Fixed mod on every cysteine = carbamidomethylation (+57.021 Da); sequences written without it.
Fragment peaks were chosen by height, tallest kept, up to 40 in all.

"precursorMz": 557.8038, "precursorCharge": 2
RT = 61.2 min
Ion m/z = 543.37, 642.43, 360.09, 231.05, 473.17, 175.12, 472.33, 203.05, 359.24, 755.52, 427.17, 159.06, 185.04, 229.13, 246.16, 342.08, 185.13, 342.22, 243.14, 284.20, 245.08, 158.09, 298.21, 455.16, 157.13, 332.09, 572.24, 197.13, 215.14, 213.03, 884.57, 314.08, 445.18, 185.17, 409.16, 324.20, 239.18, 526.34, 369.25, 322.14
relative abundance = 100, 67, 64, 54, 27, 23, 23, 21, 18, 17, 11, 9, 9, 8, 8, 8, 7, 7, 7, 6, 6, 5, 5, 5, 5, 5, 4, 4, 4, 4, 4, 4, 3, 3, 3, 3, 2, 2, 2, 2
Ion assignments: 175.12 = y1, 246.16 = y2, 359.24 = y3, 472.33 = y4, 543.37 = y5, 642.43 = y6, 755.52 = y7, 884.57 = y8, 158.09 = y1-NH3, 229.13 = y2-NH3, 342.22 = y3-NH3, 526.34 = y5-NH3, 157.13 = int(AI-CO), 185.13 = int(AI), 215.14 = int(EL-CO), 243.14 = int(EL), 245.08 = int(DE), 284.20 = int(LVA), 298.21 = int(AII), 369.25 = int(AIIA)
Proposed peptide: DDELVAIIAR
Confidence: 0.90
Modifications: none | Calculated monoisotopic mass: 1113.6030 Da | Error: -8.9 ppm | Bond coverage: 8 of 9 | Source protein: Inosine-5'-monophosphate dehydrogenase 2 (IMPDH2, P12268) | Position in protein: 215-224 | Species: Homo sapiens

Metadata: Species: Homo sapiens. Fragmented by HCD.